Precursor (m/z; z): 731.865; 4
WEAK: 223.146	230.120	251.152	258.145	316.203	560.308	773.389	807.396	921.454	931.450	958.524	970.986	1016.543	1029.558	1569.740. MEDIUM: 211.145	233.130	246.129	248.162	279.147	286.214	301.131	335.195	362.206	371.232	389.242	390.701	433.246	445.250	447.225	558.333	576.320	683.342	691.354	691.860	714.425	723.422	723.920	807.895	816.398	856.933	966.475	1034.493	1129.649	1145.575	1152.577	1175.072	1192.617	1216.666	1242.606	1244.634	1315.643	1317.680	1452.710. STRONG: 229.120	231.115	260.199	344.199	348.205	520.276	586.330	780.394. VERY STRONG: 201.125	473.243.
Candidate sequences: {"VEPLHPDQDQTLVHYSVWPYSASQK": 0.90}
Modifications: none
Formula: C133H194N34O41
Matched intensity: 41%
Measured neutral mass: 2923.431 Da
Peak annotations: a(2) (201.125) | b(2) (229.120) | y(2)-NH3 (258.145) | y(3)-H2O (344.199) | internal PLH (348.205) | y(3) (362.206) | y(7)++ (390.701) | y(4) (433.246) | y(5) (520.276) | b(5) (576.320) | y(6) (683.342) | y(7) (780.394) | b(16)-H2O++ (921.454) | y(8) (966.475) | b(17)-H2O++ (970.986) | y(10) (1152.577) | y(20)++ (1175.072) | y(11) (1315.643) | y(12) (1452.710)

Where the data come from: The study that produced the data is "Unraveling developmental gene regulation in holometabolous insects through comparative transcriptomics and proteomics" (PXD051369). The sample was prepared from Bombyx mori. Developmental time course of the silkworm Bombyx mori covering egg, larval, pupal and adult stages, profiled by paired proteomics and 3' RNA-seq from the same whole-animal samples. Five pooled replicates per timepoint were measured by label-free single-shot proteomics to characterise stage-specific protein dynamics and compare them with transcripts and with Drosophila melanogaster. Sample details: material: whole animal; time: egg, freshly laid (white); stage: egg. The peptides result from digestion with trypsin. Setup: Orbitrap Exploris 480, HCD.